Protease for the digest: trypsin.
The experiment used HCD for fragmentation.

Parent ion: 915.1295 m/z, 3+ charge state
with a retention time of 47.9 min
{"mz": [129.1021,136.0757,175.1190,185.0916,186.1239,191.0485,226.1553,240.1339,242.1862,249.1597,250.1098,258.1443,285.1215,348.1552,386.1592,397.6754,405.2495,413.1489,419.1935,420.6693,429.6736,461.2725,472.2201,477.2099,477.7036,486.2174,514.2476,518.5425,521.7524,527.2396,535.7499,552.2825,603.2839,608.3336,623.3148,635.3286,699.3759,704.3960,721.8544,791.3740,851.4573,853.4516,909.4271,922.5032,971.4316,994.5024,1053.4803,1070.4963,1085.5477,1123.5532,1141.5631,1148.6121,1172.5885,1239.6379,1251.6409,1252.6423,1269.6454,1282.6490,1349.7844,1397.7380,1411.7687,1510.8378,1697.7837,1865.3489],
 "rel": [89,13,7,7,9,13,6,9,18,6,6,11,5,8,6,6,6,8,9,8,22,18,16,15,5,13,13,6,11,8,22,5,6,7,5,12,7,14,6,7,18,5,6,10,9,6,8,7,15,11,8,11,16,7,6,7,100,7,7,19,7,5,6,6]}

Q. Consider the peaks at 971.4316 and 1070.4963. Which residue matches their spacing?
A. The difference is 99.0647, which corresponds to valine (V), residue mass 99.0684.

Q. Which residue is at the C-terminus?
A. Lysine, symbol K.

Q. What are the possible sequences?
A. (+43.01)-M(+15.99)EKGEHSIVYLKPSYAFGSVGKEK
Certainty: very strong

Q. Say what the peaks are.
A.
129.1021	y1-H2O
136.0757	imm(Y)
185.0916	internal-PS
186.1239	internal-KG
191.0485	b1
226.1553	internal-KP
242.1862	internal-LK
258.1443	y2-H2O
348.1552	internal-PSY
386.1592	b6(2+)
405.2495	internal-YLK
419.1935	internal-PSYA
420.6693	b7-H2O(2+)
429.6736	b7(2+)
461.2725	y4
477.2099	b8-H2O(2+)
477.7036	b8-NH3(2+)
486.2174	b8(2+)
527.2396	b9-NH3(2+)
535.7499	b9(2+)
635.3286	y12(2+)
699.3759	y13(2+)
704.3960	y7
851.4573	y8
922.5032	y9
971.4316	b8
1053.4803	b9-NH3
1070.4963	b9
1085.5477	y10
1148.6121	y21(2+)
1172.5885	y11
1251.6409	y12-H2O
1252.6423	y12-NH3
1269.6454	y12
1282.6490	b11-CH4SO
1397.7380	y13
1510.8378	y14

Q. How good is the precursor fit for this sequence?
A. From the calculated m/z, 915.1302, an error of -0.7 ppm follows.

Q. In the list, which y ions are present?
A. y4, y7, y8, y9, y10, y11, y12, y13, y14 and y21.

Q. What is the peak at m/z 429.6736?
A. The peak at m/z 429.6736 is assigned to b7(2+), which represents the first 7 residues (MEKGEHS), charge 2+.